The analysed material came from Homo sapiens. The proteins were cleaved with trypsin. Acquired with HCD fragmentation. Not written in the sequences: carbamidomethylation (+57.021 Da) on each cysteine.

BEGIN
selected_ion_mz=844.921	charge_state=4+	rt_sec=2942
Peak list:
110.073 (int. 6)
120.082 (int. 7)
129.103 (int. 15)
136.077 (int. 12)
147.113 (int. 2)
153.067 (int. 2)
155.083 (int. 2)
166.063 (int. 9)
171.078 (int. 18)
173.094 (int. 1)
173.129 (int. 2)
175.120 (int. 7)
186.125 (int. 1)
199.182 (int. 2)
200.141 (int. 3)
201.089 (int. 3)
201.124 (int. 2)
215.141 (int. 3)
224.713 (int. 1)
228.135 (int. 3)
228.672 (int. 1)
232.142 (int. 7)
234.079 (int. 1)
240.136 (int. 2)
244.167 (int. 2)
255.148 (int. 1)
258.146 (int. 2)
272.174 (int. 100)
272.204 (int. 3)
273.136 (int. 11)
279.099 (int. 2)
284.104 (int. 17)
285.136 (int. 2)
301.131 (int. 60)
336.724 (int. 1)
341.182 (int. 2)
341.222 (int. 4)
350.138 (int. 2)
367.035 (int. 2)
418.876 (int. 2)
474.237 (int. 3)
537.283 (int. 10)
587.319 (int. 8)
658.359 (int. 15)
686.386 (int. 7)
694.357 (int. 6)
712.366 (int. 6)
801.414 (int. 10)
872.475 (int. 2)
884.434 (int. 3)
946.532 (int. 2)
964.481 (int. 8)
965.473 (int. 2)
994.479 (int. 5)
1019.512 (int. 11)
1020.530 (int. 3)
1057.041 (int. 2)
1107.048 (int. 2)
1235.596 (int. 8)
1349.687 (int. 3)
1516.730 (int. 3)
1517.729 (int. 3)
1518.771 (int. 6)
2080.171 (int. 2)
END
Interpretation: YHPDKNKEPGAEEKFKEIAEAYDVLSDPR as its M+1 isotope
Conf.: high, 85%
Formula: C150H227N39O50 | Calculated monoisotopic mass: 3374.6419 Da | Explained intensity: 62% | Source protein: DnaJ homolog subfamily B member 1 (DNAJB1, P25685) | Protein positions: 31-59 | Neutral mass: 3375.655 Da (M+1 peak) | Residues whose order the peaks leave open: Y1-H2, P3-I18, A19-A21, S26-D27
Peak assignments: 110.073 is imm(H), 120.082 is imm(F), 136.077 is imm(Y), 155.083 is internal PG, 173.094 is internal AE-28, 173.129 is internal LS-28, 175.120 is y1, 201.089 is internal AE, 201.124 is internal LS, 240.136 is internal KE-18, 255.148 is y2-17, 258.146 is internal KE, 272.174 is y2, 273.136 is a2, 279.099 is internal YD, 301.131 is b2, 341.182 is internal PDK, 350.138 is internal AYD, 474.237 is y4, 587.319 is y5, 686.386 is y6, 712.366 is internal PDKNKE, 801.414 is y7, 964.481 is y8, 994.479 is b8-18, 1235.596 is y11